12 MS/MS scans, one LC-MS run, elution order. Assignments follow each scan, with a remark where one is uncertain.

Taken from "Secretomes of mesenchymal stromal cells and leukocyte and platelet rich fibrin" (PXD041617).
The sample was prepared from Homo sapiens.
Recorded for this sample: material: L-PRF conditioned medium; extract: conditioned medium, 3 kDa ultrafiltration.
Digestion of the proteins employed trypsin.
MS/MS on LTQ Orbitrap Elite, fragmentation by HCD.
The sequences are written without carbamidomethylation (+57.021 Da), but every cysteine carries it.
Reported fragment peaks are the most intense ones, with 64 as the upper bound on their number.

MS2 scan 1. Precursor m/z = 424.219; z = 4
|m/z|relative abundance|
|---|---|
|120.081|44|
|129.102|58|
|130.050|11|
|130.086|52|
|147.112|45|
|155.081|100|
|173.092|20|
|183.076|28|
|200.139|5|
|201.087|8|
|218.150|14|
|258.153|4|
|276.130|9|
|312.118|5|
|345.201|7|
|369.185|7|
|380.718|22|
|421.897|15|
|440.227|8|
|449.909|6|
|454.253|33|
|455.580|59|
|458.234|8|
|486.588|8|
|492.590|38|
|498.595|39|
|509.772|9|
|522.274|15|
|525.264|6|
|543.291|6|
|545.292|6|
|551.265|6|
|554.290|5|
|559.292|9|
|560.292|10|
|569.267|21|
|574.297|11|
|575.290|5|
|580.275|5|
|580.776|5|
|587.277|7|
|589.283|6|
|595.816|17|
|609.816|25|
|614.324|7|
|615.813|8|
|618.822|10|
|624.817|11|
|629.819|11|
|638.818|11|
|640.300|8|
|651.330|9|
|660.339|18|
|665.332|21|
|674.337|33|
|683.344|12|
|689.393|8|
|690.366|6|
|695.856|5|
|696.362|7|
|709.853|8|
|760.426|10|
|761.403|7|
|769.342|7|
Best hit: EAETRAEFAERSVAK 99%
Molecular formula: C71H116N22O26; Theoretical neutral mass: 1692.8431 Da; Intensity explained: 54%
Fragment assignments: 147.11 y1, 218.15 y2, 689.39 y6, 345.20 y6++, 760.43 y7, 380.72 y7++, 454.25 y8++, 554.29 y10++, 421.90 y11+++, 455.58 y12+++, 498.60 y13+++, 522.27 y14+++, 201.09 b2, 587.28 b5, 129.10 y1-H2O, 130.09 y1-NH3, 200.14 y2-H2O, 509.77 y9-H2O++, 545.29 y10-H2O++, 183.08 b2-H2O, 312.12 b3-H2O, 569.27 b5-H2O, 640.30 b6-H2O, 769.34 b7-H2O, 173.09 a2, 458.23 internal-AETR, 120.08 immonium F

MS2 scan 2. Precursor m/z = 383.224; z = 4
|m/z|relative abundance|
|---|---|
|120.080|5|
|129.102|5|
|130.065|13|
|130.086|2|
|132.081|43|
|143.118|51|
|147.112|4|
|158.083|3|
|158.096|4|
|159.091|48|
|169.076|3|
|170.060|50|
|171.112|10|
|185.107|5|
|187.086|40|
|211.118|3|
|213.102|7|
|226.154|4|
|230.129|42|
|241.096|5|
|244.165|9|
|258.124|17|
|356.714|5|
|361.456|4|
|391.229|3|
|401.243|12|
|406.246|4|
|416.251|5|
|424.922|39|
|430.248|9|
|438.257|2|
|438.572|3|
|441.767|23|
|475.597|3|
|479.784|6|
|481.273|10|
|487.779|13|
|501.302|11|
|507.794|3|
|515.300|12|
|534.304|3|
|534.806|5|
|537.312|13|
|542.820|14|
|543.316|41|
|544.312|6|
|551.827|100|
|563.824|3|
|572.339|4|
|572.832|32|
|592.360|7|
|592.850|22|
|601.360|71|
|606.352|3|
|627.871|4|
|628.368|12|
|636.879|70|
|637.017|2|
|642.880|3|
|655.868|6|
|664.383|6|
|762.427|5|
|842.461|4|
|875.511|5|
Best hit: AWAVARLSQRFPK 98%
Molecular formula: C71H112N22O16; Theoretical neutral mass: 1528.8627 Da; Intensity explained: 62%
Fragment assignments: 147.11 y1, 244.17 y2, 391.23 y3, 762.43 y6, 875.51 y7, 438.26 y7++, 551.83 y9++, 601.36 y10++, 401.24 y10+++, 636.88 y11++, 424.92 y11+++, 258.12 b2, 129.10 y1-H2O, 130.09 y1-NH3, 226.15 y2-H2O, 507.79 y8-NH3++, 542.82 y9-H2O++, 543.32 y9-NH3++, 592.36 y10-H2O++, 592.85 y10-NH3++, 627.87 y11-H2O++, 628.37 y11-NH3++, 230.13 a2, 143.12 internal-AV-CO, 171.11 internal-AV, 120.08 immonium F, 159.09 immonium W

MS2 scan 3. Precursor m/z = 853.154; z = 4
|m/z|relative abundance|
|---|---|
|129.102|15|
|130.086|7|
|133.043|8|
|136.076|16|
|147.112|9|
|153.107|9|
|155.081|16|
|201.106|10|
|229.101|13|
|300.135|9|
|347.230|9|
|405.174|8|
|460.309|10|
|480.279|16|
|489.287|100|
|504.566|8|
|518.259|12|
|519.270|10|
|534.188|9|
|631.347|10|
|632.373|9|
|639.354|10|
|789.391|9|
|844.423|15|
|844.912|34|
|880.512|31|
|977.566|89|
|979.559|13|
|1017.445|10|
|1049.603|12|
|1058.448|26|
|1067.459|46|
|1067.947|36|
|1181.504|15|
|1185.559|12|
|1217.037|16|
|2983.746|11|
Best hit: VKM[Oxidation]DCQECPEGYRVTYTPMAPGSYLISIK 85%
Molecular formula: C148H233N37O47S4; Theoretical neutral mass: 3408.5862 Da; Intensity explained: 69%
Fragment assignments: 147.11 y1, 347.23 y3, 460.31 y4, 880.51 y8, 977.57 y9, 489.29 y9++, 1067.46 b17++, 1181.50 b19++, 1217.04 b20++, 129.10 y1-H2O, 130.09 y1-NH3, 480.28 y9-H2O++, 1058.45 b17-H2O++, 155.08 internal-PG, 201.11 internal-PM-CO, 229.10 internal-PM, 405.17 internal-PGSY, 518.26 internal-PGSYL, 631.35 internal-PGSYLI, 133.04 immonium C(cam), 136.08 immonium Y

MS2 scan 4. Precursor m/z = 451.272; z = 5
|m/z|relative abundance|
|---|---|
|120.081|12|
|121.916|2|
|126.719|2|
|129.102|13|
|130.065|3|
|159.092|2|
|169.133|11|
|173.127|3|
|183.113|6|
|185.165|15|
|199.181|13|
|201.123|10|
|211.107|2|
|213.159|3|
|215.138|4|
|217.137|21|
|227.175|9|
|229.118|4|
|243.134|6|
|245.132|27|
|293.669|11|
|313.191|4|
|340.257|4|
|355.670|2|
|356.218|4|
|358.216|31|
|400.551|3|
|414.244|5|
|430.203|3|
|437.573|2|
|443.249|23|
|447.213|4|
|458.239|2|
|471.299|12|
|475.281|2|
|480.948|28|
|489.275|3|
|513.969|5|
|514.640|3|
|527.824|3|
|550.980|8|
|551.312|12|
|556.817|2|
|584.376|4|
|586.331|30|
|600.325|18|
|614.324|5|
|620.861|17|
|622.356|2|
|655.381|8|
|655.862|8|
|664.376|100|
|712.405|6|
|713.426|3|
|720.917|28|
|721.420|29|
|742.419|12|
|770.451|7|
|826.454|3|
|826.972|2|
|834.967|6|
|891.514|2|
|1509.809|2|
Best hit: LMLLLEVISGERLAKPERGK 99%
Molecular formula: C100H178N28O28S; Theoretical neutral mass: 2251.3086 Da; Intensity explained: 80%
Fragment assignments: 489.28 y4, 586.33 y5, 293.67 y5++, 527.82 y9++, 620.86 y11++, 414.24 y11+++, 664.38 y12++, 443.25 y12+++, 720.92 y13++, 480.95 y13+++, 770.45 y14++, 513.97 y14+++, 834.97 y15++, 891.51 y16++, 245.13 b2, 358.22 b3, 471.30 b4, 713.43 b6, 129.10 y1-H2O, 655.86 y12-NH3++, 712.41 y13-NH3++, 826.45 y15-NH3++, 217.14 a2, 173.13 internal-IS-CO, 183.11 internal-IS-H2O, 185.17 internal-VI-CO, 199.18 internal-LL-CO, 201.12 internal-IS, 211.11 internal-EV-H2O, 213.16 internal-VI, 215.14 internal-LE-CO, 227.18 internal-LL, 229.12 internal-EV, 243.13 internal-LE, 340.26 internal-LLL, 356.22 internal-LLE, 430.20 internal-SGER, 721.42 y13++ iso1

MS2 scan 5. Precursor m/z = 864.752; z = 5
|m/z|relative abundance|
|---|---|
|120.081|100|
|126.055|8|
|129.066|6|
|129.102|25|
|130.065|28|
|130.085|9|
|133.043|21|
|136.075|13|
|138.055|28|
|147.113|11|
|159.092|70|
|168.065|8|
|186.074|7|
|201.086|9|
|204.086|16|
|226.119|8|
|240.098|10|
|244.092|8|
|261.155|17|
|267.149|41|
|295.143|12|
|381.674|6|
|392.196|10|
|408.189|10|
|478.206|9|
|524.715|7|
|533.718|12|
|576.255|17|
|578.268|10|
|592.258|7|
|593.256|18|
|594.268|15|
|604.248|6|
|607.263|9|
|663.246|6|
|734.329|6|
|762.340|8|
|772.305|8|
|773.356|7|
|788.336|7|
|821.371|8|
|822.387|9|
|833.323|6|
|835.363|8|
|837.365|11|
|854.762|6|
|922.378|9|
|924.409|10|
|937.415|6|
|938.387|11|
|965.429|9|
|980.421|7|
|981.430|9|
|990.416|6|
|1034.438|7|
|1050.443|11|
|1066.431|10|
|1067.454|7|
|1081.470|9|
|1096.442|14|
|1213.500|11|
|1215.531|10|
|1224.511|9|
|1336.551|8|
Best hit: FFTSHNGM[Oxidation]QFSTWDNDNDKFEGNCAEQDGSGWWM[Oxidation]NK 90%
Molecular formula: C186H251N51O64S3; Theoretical neutral mass: 4318.7116 Da; Intensity explained: 59%
Fragment assignments: 147.11 y1, 261.16 y2, 408.19 y3, 594.27 y4, 837.37 y6, 924.41 y7, 981.43 y8, 1096.44 y9, 1224.51 y10, 295.14 b2, 734.33 b6, 938.39 b8, 1066.43 b9, 533.72 b9++, 1213.50 b10, 607.26 b10++, 129.10 y1-H2O, 130.09 y1-NH3, 576.26 y4-H2O, 604.25 y10-NH3++, 1336.55 y11-NH3, 524.72 b9-H2O++, 267.15 a2, 201.09 internal-AE, 244.09 internal-QD, 120.08 immonium F, 133.04 immonium C(cam), 159.09 immonium W

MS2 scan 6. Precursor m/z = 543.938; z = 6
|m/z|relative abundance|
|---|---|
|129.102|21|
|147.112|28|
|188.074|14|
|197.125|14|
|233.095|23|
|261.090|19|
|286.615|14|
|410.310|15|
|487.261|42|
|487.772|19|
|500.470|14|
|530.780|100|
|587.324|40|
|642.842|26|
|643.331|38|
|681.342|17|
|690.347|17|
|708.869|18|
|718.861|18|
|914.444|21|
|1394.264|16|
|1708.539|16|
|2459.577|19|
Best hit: MEEIGRISIEM[Oxidation]HGTLEDQLSHLRQYEK 55%
Fragment assignments: 147.11 y1, 487.26 y7++, 530.78 y8++, 587.32 y9++, 708.87 y11++, 261.09 b2, 129.10 y1-H2O, 642.84 y10-NH3++, 233.10 a2

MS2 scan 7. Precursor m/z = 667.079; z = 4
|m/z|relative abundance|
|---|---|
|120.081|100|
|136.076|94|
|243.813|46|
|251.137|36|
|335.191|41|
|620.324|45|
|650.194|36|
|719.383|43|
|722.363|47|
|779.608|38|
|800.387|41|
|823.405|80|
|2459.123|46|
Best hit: HVWLGETINAGSQFEYNVEGVTSK 60%
Fragment assignments: 335.19 y3, 620.32 y6, 719.38 y7, 722.36 b6, 823.41 b7, 120.08 immonium F, 136.08 immonium Y

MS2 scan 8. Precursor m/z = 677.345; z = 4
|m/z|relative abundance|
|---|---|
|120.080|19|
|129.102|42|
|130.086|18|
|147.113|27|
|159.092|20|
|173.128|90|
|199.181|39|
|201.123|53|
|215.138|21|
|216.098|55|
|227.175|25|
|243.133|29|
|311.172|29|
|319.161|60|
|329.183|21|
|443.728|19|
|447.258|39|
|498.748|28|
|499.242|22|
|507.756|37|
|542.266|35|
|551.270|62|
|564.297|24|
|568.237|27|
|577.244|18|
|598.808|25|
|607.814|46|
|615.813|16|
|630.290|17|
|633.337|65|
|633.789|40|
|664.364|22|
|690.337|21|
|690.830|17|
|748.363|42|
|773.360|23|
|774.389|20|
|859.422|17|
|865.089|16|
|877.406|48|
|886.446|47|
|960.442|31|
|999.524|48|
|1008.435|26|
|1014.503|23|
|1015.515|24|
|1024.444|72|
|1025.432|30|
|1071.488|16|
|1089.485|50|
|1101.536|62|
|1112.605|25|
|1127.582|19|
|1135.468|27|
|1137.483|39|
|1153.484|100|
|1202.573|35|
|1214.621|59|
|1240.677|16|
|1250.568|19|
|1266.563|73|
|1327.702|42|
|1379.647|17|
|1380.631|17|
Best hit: ISQLTRMGPTELLIEM[Oxidation]EDWKGDK 99%
Molecular formula: C117H192N30O39S2; Theoretical neutral mass: 2705.3404 Da; Intensity explained: 65%
Fragment assignments: 147.11 y1, 319.16 y3, 447.26 y4, 633.34 y5, 748.36 y6, 877.41 y7, 1024.44 y8, 1153.48 y9, 577.24 y9++, 1266.56 y10, 633.79 y10++, 1379.65 y11, 690.34 y11++, 865.09 y22+++, 201.12 b2, 329.18 b3, 1214.62 b11, 607.81 b11++, 1327.70 b12, 664.36 b12++, 129.10 y1-H2O, 130.09 y1-NH3, 960.44 y8-CH4SO, 1089.49 y9-CH4SO, 1135.47 y9-H2O, 568.24 y9-H2O++, 1202.57 y10-CH4SO, 311.17 b3-H2O, 598.81 b11-H2O++, 173.13 a2, 199.18 internal-LL-CO, 215.14 internal-LT, 216.10 internal-SQ, 227.18 internal-LL, 243.13 internal-EL, 159.09 immonium W

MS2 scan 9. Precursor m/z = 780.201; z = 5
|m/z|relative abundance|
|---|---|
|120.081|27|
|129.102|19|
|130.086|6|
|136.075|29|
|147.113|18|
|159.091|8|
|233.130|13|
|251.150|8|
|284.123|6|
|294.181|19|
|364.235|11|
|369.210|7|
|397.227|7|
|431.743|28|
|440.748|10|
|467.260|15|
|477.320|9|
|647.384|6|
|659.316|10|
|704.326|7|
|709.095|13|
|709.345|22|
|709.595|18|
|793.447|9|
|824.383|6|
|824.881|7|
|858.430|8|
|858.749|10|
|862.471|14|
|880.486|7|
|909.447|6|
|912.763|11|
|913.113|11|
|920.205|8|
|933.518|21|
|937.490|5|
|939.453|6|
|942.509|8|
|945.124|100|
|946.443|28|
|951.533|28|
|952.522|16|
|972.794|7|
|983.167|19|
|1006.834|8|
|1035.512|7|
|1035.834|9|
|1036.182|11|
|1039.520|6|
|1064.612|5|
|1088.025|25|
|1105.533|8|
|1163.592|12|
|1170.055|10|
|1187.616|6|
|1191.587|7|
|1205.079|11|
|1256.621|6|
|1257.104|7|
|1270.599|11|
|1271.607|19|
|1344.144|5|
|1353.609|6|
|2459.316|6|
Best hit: IHLISTQSAIPYALRVELEDWNGRTSTADYAMFK 90%
Molecular formula: C175H270N46O53S; Theoretical neutral mass: 3895.9567 Da; Intensity explained: 58%
Fragment assignments: 147.11 y1, 294.18 y2, 659.32 y5, 946.44 y8, 824.38 y14++, 858.43 y22+++, 912.76 y23+++, 945.12 y24+++, 1035.51 y27+++, 251.15 b2, 364.24 b3, 477.32 b4, 793.45 b7, 397.23 b7++, 880.49 b8, 440.75 b8++, 951.53 b9, 1064.61 b10, 129.10 y1-H2O, 130.09 y1-NH3, 647.38 b6-H2O, 862.47 b8-H2O, 431.74 b8-H2O++, 933.52 b9-H2O, 467.26 b9-H2O++, 369.21 internal-SAIP, 120.08 immonium F, 136.08 immonium Y, 159.09 immonium W, 824.88 y14++ iso1

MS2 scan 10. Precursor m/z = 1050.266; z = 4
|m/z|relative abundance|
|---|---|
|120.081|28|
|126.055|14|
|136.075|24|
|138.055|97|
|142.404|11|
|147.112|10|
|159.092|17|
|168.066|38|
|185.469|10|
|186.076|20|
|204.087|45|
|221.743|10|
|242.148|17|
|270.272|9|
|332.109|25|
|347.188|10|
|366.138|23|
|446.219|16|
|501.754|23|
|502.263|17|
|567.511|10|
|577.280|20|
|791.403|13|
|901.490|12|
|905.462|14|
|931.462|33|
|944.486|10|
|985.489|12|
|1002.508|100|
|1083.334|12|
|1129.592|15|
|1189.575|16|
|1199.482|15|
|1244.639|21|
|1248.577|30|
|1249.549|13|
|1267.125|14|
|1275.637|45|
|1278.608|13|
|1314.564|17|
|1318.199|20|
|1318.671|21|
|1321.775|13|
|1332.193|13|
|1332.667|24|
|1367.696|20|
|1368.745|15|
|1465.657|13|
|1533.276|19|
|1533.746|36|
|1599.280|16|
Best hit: LQQFLRDLDDFQSWLSRTQTAIASEDMPNTLTEAEK 90%
Molecular formula: C182H285N49O63S; Theoretical neutral mass: 4197.0325 Da; Intensity explained: 45%
Fragment assignments: 147.11 y1, 347.19 y3, 577.28 y5, 791.40 y7, 905.46 y8, 1002.51 y9, 501.75 y9++, 1248.58 y11, 985.49 y26+++, 242.15 b2, 901.49 b7, 1129.59 b9, 1244.64 b10, 1189.58 b19++, 1275.64 b21++, 1332.19 b22++, 1367.70 b23++, 1533.28 b26++, 944.49 b15-H2O++, 1267.13 b21-NH3++, 332.11 internal-SED, 120.08 immonium F, 159.09 immonium W

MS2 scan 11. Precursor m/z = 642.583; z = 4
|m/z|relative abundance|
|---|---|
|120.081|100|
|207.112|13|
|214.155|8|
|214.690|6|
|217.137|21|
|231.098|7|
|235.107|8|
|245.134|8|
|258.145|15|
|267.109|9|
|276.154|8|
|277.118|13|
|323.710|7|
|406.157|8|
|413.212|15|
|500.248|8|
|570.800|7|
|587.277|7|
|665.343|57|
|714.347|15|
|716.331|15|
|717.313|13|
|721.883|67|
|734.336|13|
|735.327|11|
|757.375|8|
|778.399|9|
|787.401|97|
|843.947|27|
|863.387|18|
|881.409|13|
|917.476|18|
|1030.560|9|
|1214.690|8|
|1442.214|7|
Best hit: QLSFEEFIMLMARLTWASHEK 90%
Molecular formula: C117H179N29O32S2; Theoretical neutral mass: 2566.2712 Da; Intensity explained: 88%
Fragment assignments: 276.15 y2, 413.21 y3, 207.11 y3++, 500.25 y4, 757.38 y6, 665.34 y11++, 721.88 y12++, 787.40 y13++, 843.95 y14++, 917.48 y15++, 734.34 b6, 881.41 b7, 258.15 y2-H2O, 778.40 y13-H2O++, 587.28 b5-H2O, 716.33 b6-H2O, 717.31 b6-NH3, 863.39 b7-H2O, 214.16 a2, 217.14 internal-IM-CO, 235.11 internal-SF, 245.13 internal-IM, 267.11 internal-HE, 277.12 internal-FE, 120.08 immonium F

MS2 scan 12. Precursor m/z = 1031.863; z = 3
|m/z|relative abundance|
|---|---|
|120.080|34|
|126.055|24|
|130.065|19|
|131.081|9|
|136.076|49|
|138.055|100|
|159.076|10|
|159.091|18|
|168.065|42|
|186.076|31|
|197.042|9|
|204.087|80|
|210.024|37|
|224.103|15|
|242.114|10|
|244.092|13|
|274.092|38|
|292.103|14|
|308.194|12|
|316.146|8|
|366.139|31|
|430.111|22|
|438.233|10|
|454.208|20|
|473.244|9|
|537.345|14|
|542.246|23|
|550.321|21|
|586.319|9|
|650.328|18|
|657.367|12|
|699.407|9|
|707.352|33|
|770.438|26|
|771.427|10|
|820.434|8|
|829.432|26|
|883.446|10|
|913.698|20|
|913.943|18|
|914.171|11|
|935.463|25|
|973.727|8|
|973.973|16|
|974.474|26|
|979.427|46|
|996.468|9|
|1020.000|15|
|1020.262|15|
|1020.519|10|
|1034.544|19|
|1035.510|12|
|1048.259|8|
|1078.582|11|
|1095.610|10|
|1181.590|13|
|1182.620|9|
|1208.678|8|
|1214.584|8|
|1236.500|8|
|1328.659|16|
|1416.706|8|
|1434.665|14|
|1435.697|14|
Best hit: LPFLDIAPLDIGGADQEFFVDIGPVCFK 90%
Molecular formula: C146H217N31O41S; Theoretical neutral mass: 3092.5569 Da; Intensity explained: 18%
Fragment assignments: 454.21 y3, 650.33 y5, 707.35 y6, 820.43 y7, 935.46 y8, 1181.59 y10, 1328.66 y11, 586.32 b5, 699.41 b6, 770.44 b7, 1095.61 b10, 1208.68 b11, 120.08 immonium F